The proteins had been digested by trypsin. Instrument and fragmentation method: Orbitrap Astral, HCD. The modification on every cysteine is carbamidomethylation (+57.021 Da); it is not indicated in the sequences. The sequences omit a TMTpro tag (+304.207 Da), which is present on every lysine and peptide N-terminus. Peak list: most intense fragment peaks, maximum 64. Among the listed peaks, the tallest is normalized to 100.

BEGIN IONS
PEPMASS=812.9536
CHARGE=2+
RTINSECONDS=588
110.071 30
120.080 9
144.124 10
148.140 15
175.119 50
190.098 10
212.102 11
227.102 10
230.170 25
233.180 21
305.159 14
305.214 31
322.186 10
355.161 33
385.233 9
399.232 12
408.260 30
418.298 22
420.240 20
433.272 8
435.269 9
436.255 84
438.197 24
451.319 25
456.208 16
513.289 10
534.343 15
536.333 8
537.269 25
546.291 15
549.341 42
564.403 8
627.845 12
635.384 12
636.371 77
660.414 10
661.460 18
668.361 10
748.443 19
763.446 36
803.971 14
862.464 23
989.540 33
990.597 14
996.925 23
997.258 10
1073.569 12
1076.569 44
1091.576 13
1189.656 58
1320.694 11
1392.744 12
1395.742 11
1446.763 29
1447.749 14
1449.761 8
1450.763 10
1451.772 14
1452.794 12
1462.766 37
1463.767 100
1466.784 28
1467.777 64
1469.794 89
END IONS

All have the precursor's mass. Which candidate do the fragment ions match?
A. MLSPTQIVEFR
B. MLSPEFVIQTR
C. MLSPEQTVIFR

Answer: C, MLSPEQTVIFR. b and y ion matches: 8 for A, 9 for B and 14 for C.

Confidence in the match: secure
Assignments: y1 at 175.119 | y2 at 322.186 | y3 at 435.269 | y4 at 534.343 | y5 at 635.384 | y6 at 763.446 | y8 at 989.540 | y9 at 1076.569 | y10 at 1189.656 | b1 at 436.255 | b2 at 549.341 | b3 at 636.371 | b5 at 862.464 | b7 at 1091.576 | y2-NH3 at 305.159 | b7-H2O at 1073.569 | a1 at 408.260 | internal PEQ at 355.161 | internal PEQT at 456.208 | internal PEQTVI at 668.361 | imm F at 120.080 | intact tag at 305.214